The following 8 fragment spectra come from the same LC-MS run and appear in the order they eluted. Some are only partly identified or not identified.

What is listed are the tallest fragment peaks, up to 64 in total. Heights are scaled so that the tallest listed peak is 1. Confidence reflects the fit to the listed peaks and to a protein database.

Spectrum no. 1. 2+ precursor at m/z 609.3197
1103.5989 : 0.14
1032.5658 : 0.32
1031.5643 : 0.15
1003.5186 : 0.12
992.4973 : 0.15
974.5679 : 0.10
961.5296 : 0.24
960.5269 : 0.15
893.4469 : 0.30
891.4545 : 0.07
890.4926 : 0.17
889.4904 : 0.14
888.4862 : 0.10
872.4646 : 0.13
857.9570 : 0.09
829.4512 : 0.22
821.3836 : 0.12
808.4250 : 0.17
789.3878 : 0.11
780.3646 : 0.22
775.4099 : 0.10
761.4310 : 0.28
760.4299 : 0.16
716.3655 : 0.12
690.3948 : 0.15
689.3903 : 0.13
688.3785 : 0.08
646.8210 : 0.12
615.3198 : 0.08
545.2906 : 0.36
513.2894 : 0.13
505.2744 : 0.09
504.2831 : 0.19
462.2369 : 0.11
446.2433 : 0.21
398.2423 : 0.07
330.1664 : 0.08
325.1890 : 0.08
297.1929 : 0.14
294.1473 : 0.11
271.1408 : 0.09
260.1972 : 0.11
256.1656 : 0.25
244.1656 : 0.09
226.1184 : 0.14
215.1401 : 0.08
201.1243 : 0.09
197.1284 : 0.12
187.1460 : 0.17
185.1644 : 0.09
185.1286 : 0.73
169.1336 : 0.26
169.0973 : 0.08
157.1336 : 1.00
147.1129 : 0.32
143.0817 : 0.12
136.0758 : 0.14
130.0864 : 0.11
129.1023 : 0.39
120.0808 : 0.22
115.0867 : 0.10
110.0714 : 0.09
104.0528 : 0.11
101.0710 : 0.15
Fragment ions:
m/z 147.1129: y(1)
m/z 294.1473: y(2)
m/z 504.2831: y(4)
m/z 780.3646: y(6)
m/z 893.4469: y(7)
m/z 992.4973: y(8)
m/z 545.2906: y(9)++
m/z 226.1184: b(3)
m/z 325.1890: b(4)
m/z 129.1023: y(1)-H2O
m/z 130.0864: y(1)-NH3
m/z 615.3198: y(5)-H2O
m/z 716.3655: y(6)-CH4SO
m/z 829.4512: y(7)-CH4SO
m/z 513.2894: y(9)-CH4SO++
m/z 101.0710: a(2)
m/z 297.1929: a(4)
m/z 104.0528: imm M
Possible identities:
  AGPVLM[+15.9949]EPIM[+15.9949]K	99%
Probable co-eluting peptide: TLDISAVSFHK, 2+, precursor 609.33. Ions: b(2) 215.1401, b(3) 330.1664, y(6) 688.3785, y(7) 775.4099, y(9) 1003.5186

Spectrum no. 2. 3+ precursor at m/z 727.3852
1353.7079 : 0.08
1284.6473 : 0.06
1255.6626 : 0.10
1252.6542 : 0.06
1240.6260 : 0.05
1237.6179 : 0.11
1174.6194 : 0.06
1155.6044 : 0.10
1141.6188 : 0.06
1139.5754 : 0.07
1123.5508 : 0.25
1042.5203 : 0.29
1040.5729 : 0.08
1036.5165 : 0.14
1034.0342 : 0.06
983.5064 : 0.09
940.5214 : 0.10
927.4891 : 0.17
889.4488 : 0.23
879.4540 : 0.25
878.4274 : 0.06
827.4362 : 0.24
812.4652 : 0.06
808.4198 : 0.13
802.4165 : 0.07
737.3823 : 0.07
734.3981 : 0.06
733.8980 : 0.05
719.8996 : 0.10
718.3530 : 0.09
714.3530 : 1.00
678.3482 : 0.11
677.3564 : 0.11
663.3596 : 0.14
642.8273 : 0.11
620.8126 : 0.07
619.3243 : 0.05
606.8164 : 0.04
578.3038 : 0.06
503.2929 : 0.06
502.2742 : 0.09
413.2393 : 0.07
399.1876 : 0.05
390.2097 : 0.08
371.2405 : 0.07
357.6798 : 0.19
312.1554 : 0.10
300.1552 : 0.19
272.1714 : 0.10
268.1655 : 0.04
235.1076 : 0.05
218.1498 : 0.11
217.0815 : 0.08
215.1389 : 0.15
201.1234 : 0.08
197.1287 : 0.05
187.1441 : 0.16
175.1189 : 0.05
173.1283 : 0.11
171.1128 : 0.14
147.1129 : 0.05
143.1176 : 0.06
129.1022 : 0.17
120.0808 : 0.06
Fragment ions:
m/z 175.1189: y(1)
m/z 502.2742: y(5)
m/z 714.3530: y(7)
m/z 357.6798: y(7)++
m/z 827.4362: y(8)
m/z 940.5214: y(9)
m/z 1174.6194: y(11)
m/z 983.5064: y(18)++
m/z 1034.0342: y(19)++
m/z 215.1389: b(2)
m/z 878.4274: b(8)
m/z 1240.6260: b(11)
m/z 620.8126: b(11)++
m/z 1353.7079: b(12)
m/z 677.3564: b(12)++
m/z 733.8980: b(13)++
m/z 197.1287: b(2)-H2O
m/z 268.1655: b(3)-H2O
m/z 187.1441: a(2)
m/z 120.0808: imm F
m/z 734.3981: b(13)++ 13C
Possible identities:
  ITADKEGYKSFIIPDNVGGR	90%
Probable co-eluting peptide: VAELYAAFEKDAK, 2+, precursor 727.88. Ions: y(1) 147.1129, b(2) 171.1128, y(2) 218.1498, b(3) 300.1552, b(4) 413.2393, y(6) 737.3823, y(7) 808.4198, y(8) 879.4540, y(9) 1042.5203, y(10) 1155.6044, b(11) 1237.6179, y(11) 1284.6473

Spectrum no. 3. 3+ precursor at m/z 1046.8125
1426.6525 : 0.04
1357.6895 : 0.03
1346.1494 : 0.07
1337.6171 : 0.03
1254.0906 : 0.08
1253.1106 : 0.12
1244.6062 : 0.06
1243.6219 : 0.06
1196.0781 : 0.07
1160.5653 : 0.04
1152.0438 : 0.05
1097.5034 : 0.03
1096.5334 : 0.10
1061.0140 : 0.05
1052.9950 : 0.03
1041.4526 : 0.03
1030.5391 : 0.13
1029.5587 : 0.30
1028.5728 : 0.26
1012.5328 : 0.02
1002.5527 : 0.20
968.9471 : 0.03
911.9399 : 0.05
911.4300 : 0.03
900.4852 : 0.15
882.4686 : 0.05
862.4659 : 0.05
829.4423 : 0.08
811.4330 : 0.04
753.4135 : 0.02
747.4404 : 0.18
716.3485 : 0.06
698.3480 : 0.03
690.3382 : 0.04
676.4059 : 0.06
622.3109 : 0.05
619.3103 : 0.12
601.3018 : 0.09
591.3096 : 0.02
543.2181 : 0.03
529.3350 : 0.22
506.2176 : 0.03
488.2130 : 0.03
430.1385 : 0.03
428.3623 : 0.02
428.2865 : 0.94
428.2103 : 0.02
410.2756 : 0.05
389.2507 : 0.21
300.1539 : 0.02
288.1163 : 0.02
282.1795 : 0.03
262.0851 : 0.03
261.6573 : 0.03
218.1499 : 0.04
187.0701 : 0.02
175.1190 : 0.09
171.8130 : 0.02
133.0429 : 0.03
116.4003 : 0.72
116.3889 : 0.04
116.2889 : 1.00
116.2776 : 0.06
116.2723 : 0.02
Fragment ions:
m/z 175.1190: y(1)
m/z 690.3382: y(5)
m/z 1243.6219: y(10)
m/z 622.3109: y(10)++
m/z 911.4300: y(16)++
m/z 968.9471: y(17)++
m/z 1061.0140: y(19)++
m/z 1096.5334: y(20)++
m/z 1160.5653: y(21)++
m/z 1196.0781: y(22)++
m/z 1253.1106: y(23)++
m/z 1346.1494: y(24)++
m/z 187.0701: b(2)
m/z 288.1163: b(3)
m/z 1152.0438: y(21)-NH3++
m/z 1244.6062: y(23)-NH3++
m/z 1337.6171: y(24)-NH3++
m/z 430.1385: b(4)-H2O
m/z 133.0429: imm C(cam)
m/z 911.9399: y(16)++ 13C
Possible identities:
  DATC[+57.0215]WNAQAAIDAHNAANPTNQLTYNHR	90%

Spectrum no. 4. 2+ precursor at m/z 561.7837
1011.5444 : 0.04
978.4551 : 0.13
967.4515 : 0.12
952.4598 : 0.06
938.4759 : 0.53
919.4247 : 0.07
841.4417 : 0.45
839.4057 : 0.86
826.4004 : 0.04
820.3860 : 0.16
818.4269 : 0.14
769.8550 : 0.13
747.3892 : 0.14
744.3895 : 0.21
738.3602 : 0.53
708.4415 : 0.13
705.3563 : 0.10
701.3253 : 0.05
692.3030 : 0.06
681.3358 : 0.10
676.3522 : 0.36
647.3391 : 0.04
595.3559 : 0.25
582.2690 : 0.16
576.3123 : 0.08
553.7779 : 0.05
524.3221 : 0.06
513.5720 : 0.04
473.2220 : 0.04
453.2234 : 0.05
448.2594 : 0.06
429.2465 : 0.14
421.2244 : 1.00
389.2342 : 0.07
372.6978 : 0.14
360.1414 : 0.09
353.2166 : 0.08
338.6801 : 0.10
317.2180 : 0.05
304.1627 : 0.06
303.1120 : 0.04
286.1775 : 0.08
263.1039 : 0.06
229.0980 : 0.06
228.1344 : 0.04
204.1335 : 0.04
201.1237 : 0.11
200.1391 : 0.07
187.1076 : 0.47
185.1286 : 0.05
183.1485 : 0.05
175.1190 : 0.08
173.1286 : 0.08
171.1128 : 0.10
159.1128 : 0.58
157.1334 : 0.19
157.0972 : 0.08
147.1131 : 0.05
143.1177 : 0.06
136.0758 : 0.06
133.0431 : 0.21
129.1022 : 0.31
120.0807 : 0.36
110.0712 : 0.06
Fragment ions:
m/z 175.1190: y(1)
m/z 304.1627: y(2)
m/z 692.3030: y(5)
m/z 952.4598: y(7)
m/z 171.1128: b(2)
m/z 143.1177: a(2)
m/z 120.0807: imm F
m/z 133.0431: imm C(cam)
Possible identities:
  AVLFLC[+57.0215]DER	90%
Probable co-eluting peptide: NKPIAAIC[+57.0215]AAPMMLGK, 3+, precursor 562.63. Ions: y(1) 147.1131, y(2) 204.1335, y(3) 317.2180, y(4) 448.2594, b(5) 524.3221, b(6) 595.3559, y(6) 676.3522, b(7) 708.4415, y(7) 747.3892, y(8) 818.4269, y(9) 978.4551

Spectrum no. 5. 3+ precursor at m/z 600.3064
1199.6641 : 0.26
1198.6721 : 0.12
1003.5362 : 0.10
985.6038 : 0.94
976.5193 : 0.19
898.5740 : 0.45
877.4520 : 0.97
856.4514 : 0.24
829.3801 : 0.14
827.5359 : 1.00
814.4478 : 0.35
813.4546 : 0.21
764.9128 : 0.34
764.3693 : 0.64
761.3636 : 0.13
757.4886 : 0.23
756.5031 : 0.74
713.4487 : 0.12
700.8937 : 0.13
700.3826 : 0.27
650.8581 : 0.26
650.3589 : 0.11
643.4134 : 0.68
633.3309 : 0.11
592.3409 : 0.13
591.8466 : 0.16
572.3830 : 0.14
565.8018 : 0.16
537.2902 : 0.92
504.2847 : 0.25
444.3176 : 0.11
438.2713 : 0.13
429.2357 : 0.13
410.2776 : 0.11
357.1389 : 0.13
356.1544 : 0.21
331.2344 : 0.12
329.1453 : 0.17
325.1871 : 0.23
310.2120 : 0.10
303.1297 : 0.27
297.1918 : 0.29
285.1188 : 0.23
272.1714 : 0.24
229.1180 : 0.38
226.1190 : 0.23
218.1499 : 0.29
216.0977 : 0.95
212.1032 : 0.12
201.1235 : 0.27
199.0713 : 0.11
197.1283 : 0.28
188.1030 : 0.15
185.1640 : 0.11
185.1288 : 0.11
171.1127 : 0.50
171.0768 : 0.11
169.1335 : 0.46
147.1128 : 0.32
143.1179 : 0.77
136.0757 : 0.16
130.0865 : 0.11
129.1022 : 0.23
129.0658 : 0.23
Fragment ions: no ion series assigned
Possible identities: unknown
Several fragments fit a peptide of similar m/z: TNSAALAQILAK, 2+, precursor 600.85. Ions: y(1) 147.1128, b(2) 216.0977, y(2) 218.1499, b(3) 303.1297, y(3) 331.2344, y(4) 444.3176, y(6) 643.4134, y(7) 756.5031, y(8) 827.5359, y(9) 898.5740, y(10) 985.6038

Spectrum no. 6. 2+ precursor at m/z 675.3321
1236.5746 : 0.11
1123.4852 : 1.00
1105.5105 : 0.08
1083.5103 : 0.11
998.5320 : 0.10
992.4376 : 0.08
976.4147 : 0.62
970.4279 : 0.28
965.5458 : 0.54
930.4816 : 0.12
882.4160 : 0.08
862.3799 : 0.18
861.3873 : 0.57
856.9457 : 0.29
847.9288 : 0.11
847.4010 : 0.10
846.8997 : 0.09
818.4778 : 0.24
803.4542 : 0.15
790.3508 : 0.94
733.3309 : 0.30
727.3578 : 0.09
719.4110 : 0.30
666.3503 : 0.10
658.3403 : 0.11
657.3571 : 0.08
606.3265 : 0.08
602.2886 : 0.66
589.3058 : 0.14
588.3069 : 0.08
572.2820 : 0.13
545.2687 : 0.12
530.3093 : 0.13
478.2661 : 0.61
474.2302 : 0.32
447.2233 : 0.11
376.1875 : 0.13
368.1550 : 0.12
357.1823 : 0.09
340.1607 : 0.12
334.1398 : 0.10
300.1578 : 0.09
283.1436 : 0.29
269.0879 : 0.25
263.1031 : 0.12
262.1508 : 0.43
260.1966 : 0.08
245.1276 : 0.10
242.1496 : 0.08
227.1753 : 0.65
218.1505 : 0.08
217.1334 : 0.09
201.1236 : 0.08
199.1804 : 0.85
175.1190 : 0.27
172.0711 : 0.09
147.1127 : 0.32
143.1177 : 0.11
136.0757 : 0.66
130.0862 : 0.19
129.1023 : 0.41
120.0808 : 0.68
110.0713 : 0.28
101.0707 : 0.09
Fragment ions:
m/z 175.1190: y(1)
m/z 262.1508: y(2)
m/z 474.2302: y(4)
m/z 545.2687: y(5)
m/z 602.2886: y(6)
m/z 733.3309: y(7)
m/z 790.3508: y(8)
m/z 861.3873: y(9)
m/z 976.4147: y(10)
m/z 1123.4852: y(11)
m/z 1236.5746: y(12)
m/z 227.1753: b(2)
m/z 245.1276: y(2)-NH3
m/z 199.1804: a(2)
m/z 263.1031: internal-FD
m/z 334.1398: internal-FDA
m/z 376.1875: internal-LFD
m/z 447.2233: internal-LFDA
m/z 120.0808: imm F
Possible identities:
  ILFDAGMGAPDSR	99%

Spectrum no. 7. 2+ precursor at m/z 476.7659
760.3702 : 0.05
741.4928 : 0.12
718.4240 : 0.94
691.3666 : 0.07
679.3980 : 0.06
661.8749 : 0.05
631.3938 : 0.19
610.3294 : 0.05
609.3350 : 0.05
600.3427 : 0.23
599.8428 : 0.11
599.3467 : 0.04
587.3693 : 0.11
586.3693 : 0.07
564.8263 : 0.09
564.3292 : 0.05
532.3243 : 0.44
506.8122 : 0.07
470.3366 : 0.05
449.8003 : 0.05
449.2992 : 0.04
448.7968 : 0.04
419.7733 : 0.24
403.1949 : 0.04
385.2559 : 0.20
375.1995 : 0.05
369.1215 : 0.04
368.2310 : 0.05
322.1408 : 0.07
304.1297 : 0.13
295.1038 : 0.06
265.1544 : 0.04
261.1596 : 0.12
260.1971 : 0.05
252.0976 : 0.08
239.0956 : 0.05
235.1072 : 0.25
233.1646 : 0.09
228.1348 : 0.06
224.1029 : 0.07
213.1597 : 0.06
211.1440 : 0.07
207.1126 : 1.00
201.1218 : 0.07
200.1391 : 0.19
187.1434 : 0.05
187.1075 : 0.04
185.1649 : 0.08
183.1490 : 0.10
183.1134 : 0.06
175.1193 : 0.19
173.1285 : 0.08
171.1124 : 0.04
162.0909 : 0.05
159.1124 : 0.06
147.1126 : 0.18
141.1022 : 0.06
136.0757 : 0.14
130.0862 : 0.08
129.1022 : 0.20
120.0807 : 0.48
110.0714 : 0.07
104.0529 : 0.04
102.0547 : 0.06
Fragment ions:
m/z 175.1193: y(1)
m/z 385.2559: y(3)
m/z 532.3243: y(4)
m/z 631.3938: y(5)
m/z 718.4240: y(6)
m/z 235.1072: b(2)
m/z 322.1408: b(3)
m/z 368.2310: y(3)-NH3
m/z 304.1297: b(3)-H2O
m/z 403.1949: b(4)-H2O
m/z 207.1126: a(2)
m/z 159.1124: internal-SV-CO
m/z 183.1490: internal-PL-CO
m/z 187.1075: internal-SV
m/z 211.1440: internal-PL
m/z 120.0807: imm F
Possible identities:
  SFSVFPLR	98%

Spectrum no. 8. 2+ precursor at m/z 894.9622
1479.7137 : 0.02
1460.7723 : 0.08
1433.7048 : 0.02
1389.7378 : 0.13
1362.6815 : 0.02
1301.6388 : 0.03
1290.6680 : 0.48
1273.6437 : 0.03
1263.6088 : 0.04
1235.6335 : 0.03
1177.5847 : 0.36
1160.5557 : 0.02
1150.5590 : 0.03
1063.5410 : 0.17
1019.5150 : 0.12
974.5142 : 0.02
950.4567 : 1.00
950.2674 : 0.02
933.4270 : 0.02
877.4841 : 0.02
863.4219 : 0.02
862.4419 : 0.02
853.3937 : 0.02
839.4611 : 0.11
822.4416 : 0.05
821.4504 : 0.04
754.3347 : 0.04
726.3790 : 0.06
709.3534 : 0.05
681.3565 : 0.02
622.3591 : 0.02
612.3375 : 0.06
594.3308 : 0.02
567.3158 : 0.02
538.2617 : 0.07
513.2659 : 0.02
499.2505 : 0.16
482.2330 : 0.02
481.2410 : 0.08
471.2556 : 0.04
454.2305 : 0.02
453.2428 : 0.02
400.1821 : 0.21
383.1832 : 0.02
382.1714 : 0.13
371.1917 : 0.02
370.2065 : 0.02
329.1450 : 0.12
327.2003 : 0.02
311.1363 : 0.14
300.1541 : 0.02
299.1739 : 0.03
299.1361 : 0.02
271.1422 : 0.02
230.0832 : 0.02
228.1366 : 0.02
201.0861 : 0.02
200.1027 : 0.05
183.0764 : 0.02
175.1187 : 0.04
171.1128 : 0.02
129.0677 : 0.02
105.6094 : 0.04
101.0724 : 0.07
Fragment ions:
m/z 175.1187: y(1)
m/z 538.2617: y(4)
m/z 754.3347: y(6)
m/z 950.4567: y(8)
m/z 1063.5410: y(9)
m/z 1177.5847: y(10)
m/z 1290.6680: y(11)
m/z 1389.7378: y(12)
m/z 1460.7723: y(13)
m/z 201.0861: b(2)
m/z 329.1450: b(3)
m/z 400.1821: b(4)
m/z 499.2505: b(5)
m/z 612.3375: b(6)
m/z 726.3790: b(7)
m/z 839.4611: b(8)
m/z 933.4270: y(8)-NH3
m/z 1160.5557: y(10)-NH3
m/z 1273.6437: y(11)-NH3
m/z 183.0764: b(2)-H2O
m/z 311.1363: b(3)-H2O
m/z 382.1714: b(4)-H2O
m/z 481.2410: b(5)-H2O
m/z 709.3534: b(7)-NH3
m/z 821.4504: b(8)-H2O
m/z 822.4416: b(8)-NH3
m/z 471.2556: a(5)
m/z 171.1128: internal-AV
m/z 200.1027: internal-AQ
m/z 271.1422: internal-AQA
m/z 327.2003: internal-VLN
m/z 370.2065: internal-AQAV
m/z 101.0724: imm Q
Possible identities:
  EAQAVLNIPVTDAYER	99%

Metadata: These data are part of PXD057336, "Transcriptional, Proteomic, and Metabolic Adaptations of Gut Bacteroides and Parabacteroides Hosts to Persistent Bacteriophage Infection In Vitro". For digestion, trypsin was used. The fragmentation method was HCD, and the measurements were made on Orbitrap Exploris 480.